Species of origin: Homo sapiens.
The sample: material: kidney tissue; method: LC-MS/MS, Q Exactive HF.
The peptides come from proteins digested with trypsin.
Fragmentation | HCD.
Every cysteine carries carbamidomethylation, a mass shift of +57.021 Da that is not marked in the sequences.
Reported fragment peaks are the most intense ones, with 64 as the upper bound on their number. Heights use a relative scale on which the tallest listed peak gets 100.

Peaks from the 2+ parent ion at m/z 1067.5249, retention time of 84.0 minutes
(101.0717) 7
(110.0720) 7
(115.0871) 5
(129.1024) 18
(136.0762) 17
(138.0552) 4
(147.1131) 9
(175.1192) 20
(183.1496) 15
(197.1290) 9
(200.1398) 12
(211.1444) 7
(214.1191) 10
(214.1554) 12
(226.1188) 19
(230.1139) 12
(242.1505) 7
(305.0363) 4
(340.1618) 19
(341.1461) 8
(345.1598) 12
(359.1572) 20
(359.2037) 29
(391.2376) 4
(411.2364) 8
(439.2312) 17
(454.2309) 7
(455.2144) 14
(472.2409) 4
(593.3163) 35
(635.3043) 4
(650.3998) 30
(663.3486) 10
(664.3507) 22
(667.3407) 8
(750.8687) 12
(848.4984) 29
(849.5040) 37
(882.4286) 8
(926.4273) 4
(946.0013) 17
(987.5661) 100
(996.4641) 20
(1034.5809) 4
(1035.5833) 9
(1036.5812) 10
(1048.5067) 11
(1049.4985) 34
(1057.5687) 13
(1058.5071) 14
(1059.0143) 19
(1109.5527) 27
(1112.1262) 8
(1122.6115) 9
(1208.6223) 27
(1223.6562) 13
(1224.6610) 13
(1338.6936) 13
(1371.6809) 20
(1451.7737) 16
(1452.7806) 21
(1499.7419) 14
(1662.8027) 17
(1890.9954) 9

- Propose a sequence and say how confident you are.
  {"QTEIYQYVLNSMAPHPSR": "99%"}

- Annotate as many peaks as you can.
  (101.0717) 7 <a1>
(110.0720) 7 <H immonium>
(115.0871) 5 <unknown>
(129.1024) 18 <unknown>
(136.0762) 17 <Y immonium>
(138.0552) 4 <unknown>
(147.1131) 9 <unknown>
(175.1192) 20 <y1>
(183.1496) 15 <unknown>
(197.1290) 9 <unknown>
(200.1398) 12 <unknown>
(211.1444) 7 <unknown>
(214.1191) 10 <unknown>
(214.1554) 12 <unknown>
(226.1188) 19 <unknown>
(230.1139) 12 <b2>
(242.1505) 7 <unknown>
(305.0363) 4 <unknown>
(340.1618) 19 <unknown>
(341.1461) 8 <b3-H2O>
(345.1598) 12 <unknown>
(359.1572) 20 <b3>
(359.2037) 29 <y3>
(391.2376) 4 <unknown>
(411.2364) 8 <unknown>
(439.2312) 17 <unknown>
(454.2309) 7 <b4-H2O>
(455.2144) 14 <b4-NH3>
(472.2409) 4 <b4>
(593.3163) 35 <y5>
(635.3043) 4 <b5>
(650.3998) 30 <unknown>
(663.3486) 10 <unknown>
(664.3507) 22 <y6>
(667.3407) 8 <unknown>
(750.8687) 12 <unknown>
(848.4984) 29 <unknown>
(849.5040) 37 <unknown>
(882.4286) 8 <y8>
(926.4273) 4 <b7>
(946.0013) 17 <unknown>
(987.5661) 100 <unknown>
(996.4641) 20 <y9>
(1034.5809) 4 <unknown>
(1035.5833) 9 <unknown>
(1036.5812) 10 <unknown>
(1048.5067) 11 <unknown>
(1049.4985) 34 <unknown>
(1057.5687) 13 <unknown>
(1058.5071) 14 <unknown>
(1059.0143) 19 <precursor-NH3^2>
(1109.5527) 27 <y10>
(1112.1262) 8 <unknown>
(1122.6115) 9 <unknown>
(1208.6223) 27 <y11>
(1223.6562) 13 <unknown>
(1224.6610) 13 <unknown>
(1338.6936) 13 <unknown>
(1371.6809) 20 <y12>
(1451.7737) 16 <unknown>
(1452.7806) 21 <unknown>
(1499.7419) 14 <y13>
(1662.8027) 17 <y14>
(1890.9954) 9 <unknown>

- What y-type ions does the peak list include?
  y1, y3, y5, y6, y8, y9, y10, y11, y12, y13 and y14.